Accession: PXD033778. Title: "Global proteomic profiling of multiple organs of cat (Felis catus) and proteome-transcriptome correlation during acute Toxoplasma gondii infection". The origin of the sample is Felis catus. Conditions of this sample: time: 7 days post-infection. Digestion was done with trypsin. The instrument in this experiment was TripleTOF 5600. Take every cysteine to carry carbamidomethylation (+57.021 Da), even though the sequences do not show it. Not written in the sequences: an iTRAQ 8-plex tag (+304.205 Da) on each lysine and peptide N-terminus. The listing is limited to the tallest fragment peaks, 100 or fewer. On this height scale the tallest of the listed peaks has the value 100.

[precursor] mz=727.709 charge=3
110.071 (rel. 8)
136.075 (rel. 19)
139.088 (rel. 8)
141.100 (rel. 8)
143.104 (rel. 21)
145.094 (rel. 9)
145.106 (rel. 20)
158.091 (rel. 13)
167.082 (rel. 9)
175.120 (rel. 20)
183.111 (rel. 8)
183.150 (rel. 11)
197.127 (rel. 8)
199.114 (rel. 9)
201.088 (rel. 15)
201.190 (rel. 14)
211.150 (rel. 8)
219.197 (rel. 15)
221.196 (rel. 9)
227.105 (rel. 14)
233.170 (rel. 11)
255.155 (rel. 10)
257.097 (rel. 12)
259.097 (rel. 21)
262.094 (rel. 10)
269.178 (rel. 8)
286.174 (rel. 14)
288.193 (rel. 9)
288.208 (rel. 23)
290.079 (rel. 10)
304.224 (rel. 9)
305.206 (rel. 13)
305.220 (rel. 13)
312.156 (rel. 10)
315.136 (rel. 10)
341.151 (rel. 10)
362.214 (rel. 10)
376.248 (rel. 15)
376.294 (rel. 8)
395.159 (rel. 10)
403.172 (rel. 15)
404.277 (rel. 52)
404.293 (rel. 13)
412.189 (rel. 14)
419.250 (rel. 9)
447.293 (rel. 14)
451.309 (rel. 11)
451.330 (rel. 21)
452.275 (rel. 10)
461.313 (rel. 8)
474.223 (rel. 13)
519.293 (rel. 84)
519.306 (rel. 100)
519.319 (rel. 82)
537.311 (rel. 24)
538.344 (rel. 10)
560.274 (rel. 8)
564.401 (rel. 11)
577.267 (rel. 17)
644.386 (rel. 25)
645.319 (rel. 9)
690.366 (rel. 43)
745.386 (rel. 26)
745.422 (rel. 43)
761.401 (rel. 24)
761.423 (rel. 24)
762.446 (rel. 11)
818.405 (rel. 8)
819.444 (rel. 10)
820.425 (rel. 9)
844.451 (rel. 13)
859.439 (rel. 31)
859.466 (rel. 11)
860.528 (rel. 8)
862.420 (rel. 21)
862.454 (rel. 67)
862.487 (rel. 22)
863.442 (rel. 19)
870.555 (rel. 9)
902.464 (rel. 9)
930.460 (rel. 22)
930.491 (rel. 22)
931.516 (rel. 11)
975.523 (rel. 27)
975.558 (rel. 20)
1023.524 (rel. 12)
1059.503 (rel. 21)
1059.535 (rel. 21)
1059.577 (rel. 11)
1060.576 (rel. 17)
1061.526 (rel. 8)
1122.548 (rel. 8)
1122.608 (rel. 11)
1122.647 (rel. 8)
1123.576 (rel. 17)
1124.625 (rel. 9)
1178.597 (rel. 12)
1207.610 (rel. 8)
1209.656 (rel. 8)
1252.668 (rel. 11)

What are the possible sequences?
VDPENAEFITALCELR
Certainty: 0.99

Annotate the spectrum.
  519.306 b2
  862.454 y7
  404.277 b1
  690.366 y5
  859.439 b5
  975.523 y8
  761.401 y6
  288.208 y2
  930.491 b6
  1059.535 b7
  175.120 y1
  577.267 y4
  158.091 y1-NH3
  844.451 y7-H2O
  1122.608 y9